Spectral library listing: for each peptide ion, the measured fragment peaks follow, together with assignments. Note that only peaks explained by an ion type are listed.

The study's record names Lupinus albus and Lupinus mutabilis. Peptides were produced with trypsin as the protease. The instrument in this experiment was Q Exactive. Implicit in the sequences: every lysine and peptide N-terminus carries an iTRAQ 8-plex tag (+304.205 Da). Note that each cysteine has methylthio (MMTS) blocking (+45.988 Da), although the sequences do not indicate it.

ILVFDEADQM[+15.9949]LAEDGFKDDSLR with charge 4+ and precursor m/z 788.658
175.122 25 y1
305.214 31 intact tag
316.116 24 DEA internal
375.237 37 y3
392.147 9 FDE internal
418.297 92 b1
490.263 20 y4
531.382 89 b2
621.345 31 y8^2+
630.449 100 b3
743.379 19 y10^2+
778.898 48 y11^2+
835.436 33 y12^2+
892.536 46 b5
1021.581 28 b6
1092.630 17 b7
Chance of being right: 99%

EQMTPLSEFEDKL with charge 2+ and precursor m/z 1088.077
305.212 47 intact tag
434.256 73 b1
562.314 48 b2
564.401 100 y2
693.352 44 b3
794.404 70 b4
1004.523 33 b6
1079.064 61 prec-H2O^2+
1091.571 32 b7
1381.740 70 y9
Chance of being right: 99%

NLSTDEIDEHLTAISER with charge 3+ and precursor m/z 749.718
175.119 60 y1
305.211 41 intact tag
391.200 21 y3
419.252 47 b1
532.338 29 b2
575.319 27 y5
676.364 100 y6
729.854 36 b10^2+
743.713 24 prec-H2O^3+
789.449 82 y7
835.443 38 b5
926.508 30 y8
964.495 57 b6
1170.578 34 y10
1192.612 41 b8
1321.642 47 b9
Chance of being right: 99%

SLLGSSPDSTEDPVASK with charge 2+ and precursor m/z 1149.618
305.212 28 intact tag
392.247 31 b1
451.320 47 y1
477.334 7 a2
505.330 29 b2
538.351 21 y2
609.394 25 y3
675.432 17 b4
805.508 100 y5
1130.594 17 b9-H2O
1449.713 19 y11
1493.708 54 b12
Chance of being right: 99%

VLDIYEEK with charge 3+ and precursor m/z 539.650
226.165 1 y1^2+
229.120 8 LD internal
305.212 9 intact tag
376.283 3 a1
404.281 29 b1
451.318 34 y1
517.364 8 b2
562.351 8 y2-H2O
580.360 26 y2
632.392 100 b3
691.391 8 y3-H2O
709.401 18 y3
717.477 4 a4
745.475 39 b4
872.466 9 y4
880.544 1 a5
908.539 7 b5
1037.574 3 b6
Chance of being right: 99%

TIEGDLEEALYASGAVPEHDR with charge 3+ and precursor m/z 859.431
110.074 29 imm H
136.078 97 imm Y
175.122 47 y1
305.211 27 intact tag
653.302 96 y5
820.435 66 b5
880.427 46 y8
933.524 64 b6
967.460 94 y9
1038.499 92 y10
1044.548 43 b7-H2O
1062.559 53 b7
1191.600 43 b8
1201.573 69 y11
1262.640 100 b9
1375.724 39 b10
Chance of being right: 99%